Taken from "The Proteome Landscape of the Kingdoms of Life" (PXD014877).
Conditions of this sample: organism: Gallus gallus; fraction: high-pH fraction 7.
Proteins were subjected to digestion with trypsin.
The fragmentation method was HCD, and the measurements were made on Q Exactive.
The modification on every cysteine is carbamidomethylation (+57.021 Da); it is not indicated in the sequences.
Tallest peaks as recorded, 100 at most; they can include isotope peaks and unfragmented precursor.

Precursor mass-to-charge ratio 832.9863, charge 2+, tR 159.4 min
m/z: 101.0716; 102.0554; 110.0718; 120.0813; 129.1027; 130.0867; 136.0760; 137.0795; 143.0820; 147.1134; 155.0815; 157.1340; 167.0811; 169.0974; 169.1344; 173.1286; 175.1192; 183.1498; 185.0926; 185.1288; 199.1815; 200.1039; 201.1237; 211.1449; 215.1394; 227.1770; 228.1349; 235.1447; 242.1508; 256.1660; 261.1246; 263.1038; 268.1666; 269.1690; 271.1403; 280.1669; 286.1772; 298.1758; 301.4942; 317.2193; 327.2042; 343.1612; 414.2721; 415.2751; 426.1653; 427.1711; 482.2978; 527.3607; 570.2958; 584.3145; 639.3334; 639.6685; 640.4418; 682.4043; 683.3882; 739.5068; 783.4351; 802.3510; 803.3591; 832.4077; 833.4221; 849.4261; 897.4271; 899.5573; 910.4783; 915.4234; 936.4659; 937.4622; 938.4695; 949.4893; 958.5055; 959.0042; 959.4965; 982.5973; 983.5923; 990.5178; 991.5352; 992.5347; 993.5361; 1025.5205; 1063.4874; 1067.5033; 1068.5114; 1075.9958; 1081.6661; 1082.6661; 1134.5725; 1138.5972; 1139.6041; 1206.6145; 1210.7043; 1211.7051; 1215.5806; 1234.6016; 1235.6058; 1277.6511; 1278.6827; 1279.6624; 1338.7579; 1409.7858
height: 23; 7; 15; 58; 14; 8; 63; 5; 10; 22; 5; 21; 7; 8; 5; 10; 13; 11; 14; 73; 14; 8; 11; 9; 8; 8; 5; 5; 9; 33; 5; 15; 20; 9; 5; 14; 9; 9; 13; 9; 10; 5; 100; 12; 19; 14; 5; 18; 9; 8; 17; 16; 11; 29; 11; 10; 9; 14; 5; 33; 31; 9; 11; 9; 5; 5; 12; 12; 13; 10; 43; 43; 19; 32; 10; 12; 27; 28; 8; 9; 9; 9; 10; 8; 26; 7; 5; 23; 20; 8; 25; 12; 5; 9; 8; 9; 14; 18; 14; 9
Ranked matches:
1. IAAAQEVNEVLLPGLK	99%
Mods: none | Bond coverage: 12 of 15 | Protein match: Fumarate hydratase, mitochondrial (FH, A0A8V0Y9B0) | Taxon: Gallus gallus
Fragment assignments: 101.0716 Q immonium | 102.0554 E immonium | 129.1027 y1-H2O | 130.0867 y1-NH3 | 147.1134 y1 | 157.1340 a2 | 185.1288 b2 | 256.1660 b3 | 268.1666 internal LPG | 269.1690 internal LPG isotope | 271.1403 internal AAQ | 317.2193 y3 | 327.2042 b4 | 343.1612 internal EVN | 414.2721 y4 | 415.2751 y4 isotope | 527.3607 y5 | 640.4418 y6 | 739.5068 y7 | 982.5973 y9 | 983.5923 y9 isotope | 1025.5205 b10 | 1081.6661 y10 | 1082.6661 y10 isotope | 1138.5972 b11 | 1139.6041 b11 isotope | 1210.7043 y11 | 1211.7051 y11 isotope | 1338.7579 y12 | 1409.7858 y13